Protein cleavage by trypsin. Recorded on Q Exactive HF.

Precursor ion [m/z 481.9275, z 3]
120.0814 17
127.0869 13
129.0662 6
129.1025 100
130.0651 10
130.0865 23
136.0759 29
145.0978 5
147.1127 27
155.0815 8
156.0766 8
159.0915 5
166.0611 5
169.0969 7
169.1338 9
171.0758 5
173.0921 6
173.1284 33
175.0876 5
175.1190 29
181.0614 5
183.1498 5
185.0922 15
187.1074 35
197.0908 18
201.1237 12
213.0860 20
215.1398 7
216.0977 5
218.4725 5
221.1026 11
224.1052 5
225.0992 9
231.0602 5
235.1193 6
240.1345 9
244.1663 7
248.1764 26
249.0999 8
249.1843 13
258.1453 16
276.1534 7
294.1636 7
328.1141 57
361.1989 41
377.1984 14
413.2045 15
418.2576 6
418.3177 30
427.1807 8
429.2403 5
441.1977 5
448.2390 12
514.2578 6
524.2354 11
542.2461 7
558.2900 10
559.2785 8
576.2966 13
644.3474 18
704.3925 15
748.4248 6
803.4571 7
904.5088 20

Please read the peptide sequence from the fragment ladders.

Precursor m/z 481.9275 at 3+ works out to 1442.761 Da neutral mass.

y ions read from the C-terminal end; the starting point is water plus a proton (19.018):
y1 147.1127: +128.0949 = K
y2 276.1534: +129.0407 = E
y3 377.1984: +101.0450 = T
y4 448.2390: +71.0406 = A
y5 576.2966: +128.0576 = Q
y6 704.3925: +128.0959 = K
y7 803.4571: +99.0646 = V
y8 904.5088: +101.0517 = T
Last y -> MH+ (whole peptide): 539.26 = a gap that this step does not resolve

These singly charged ions give only part of the sequence: [gap 539.26]TVKQATEK.

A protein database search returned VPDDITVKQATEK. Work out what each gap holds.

The gap of 539.26 is VPDDI, calculated 539.259.
The whole peptide comes to 1442.762 Da, against 1442.761 measured.

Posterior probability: 0.99
Ion assignments: y1-H2O at 129.1025, y1-NH3 at 130.0865, y1 at 147.1127, a2 at 169.1338, y2-H2O at 258.1453, y2 at 276.1534, internal PDD at 328.1141, y3 at 377.1984, b4 at 427.1807, internal PDDI at 441.1977, y4 at 448.2390, internal PDDIT at 542.2461, y5-H2O at 558.2900, y5-NH3 at 559.2785, y5 at 576.2966, y6 at 704.3925, y7 at 803.4571, y8 at 904.5088